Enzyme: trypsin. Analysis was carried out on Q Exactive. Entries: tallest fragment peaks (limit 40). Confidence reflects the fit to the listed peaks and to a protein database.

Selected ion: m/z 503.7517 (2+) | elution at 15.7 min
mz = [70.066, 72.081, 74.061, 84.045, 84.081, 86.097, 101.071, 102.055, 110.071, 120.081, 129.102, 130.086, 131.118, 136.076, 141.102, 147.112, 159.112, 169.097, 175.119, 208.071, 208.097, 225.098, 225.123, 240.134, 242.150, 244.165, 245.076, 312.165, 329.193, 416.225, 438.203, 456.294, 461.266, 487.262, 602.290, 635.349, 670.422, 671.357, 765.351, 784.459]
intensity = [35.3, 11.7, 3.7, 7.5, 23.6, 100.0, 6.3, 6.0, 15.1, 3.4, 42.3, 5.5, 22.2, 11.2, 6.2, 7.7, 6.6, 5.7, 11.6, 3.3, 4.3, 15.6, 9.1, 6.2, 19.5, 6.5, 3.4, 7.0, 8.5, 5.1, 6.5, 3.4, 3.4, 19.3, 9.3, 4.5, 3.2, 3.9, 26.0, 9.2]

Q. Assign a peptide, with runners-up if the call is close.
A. IQYDASPGR (prob. 99%)

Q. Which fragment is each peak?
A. immonium P at 70.066; immonium Q-NH3 at 84.045; immonium L/I at 86.097; immonium Q at 101.071; immonium Y at 136.076; y1 at 175.119; b2-NH3 at 225.123; b2 at 242.150; y3-NH3 at 312.165; y3 at 329.193; y4 at 416.225; y8-H2O++ at 438.203; y5 at 487.262; y6 at 602.290; y7 at 765.351

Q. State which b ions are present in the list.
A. b2.

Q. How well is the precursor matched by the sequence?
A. Theory gives m/z 503.7513; the error is then +0.9 ppm.

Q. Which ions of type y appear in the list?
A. y1, y3, y4, y5, y6 and y7.